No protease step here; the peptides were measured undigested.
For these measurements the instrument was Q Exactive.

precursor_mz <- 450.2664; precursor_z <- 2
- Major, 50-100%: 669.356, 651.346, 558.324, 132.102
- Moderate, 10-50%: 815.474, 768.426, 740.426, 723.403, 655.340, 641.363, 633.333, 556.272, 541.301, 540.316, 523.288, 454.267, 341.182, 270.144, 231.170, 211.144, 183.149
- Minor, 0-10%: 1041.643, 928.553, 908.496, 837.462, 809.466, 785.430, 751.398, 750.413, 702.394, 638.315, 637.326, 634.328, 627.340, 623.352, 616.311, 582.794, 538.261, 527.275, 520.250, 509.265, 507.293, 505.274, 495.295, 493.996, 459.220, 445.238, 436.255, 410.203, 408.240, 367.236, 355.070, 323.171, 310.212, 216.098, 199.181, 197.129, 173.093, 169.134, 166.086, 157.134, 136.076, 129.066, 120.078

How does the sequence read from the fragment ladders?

The neutral mass is 898.518 Da for the 2+ precursor at m/z 450.2664.

The b-ion series, read from the N-terminus, with a start of 1.007 (one proton):
b2 211.144: +210.137 = perhaps L/I + P (order unknown)
b3 310.212: +99.068 = V
b4 367.236: +57.024 = G
b5 454.267: +87.031 = S
b6 541.301: +87.034 = S
b7 669.356: +128.055 = Q
b8 768.426: +99.070 = V
From the final b ion to the whole peptide (MH+ minus water): 113.09 = L/I

That gives <210.137>VGSSQVL; these steps do not settle the rest. Leu and Ile weigh the same, so both are written L.

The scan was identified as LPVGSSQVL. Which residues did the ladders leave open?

210.137 Da is LP, whose residues add up to 210.137.
Calculated mass 898.512 Da; observed 898.518 Da.

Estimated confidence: 0.98
Marked peaks:
y1	132.10
a2	183.15
b2	211.14
int SQ	216.10
y2	231.17
b3	310.21
int PVGS	341.18
b4	367.24
b5-H2O	436.26
b5	454.27
b6-H2O	523.29
b6	541.30
int PVGSSQ	556.27
a7	641.36
b7-H2O	651.35
b7	669.36
a8	740.43
b8-H2O	750.41
b8-NH3	751.40
b8	768.43
Apparently also in the isolation window: VPILILGNKIDR [z=3] - b2 197.13, y6 702.39, y7 815.47, y8 928.55, y9 1041.64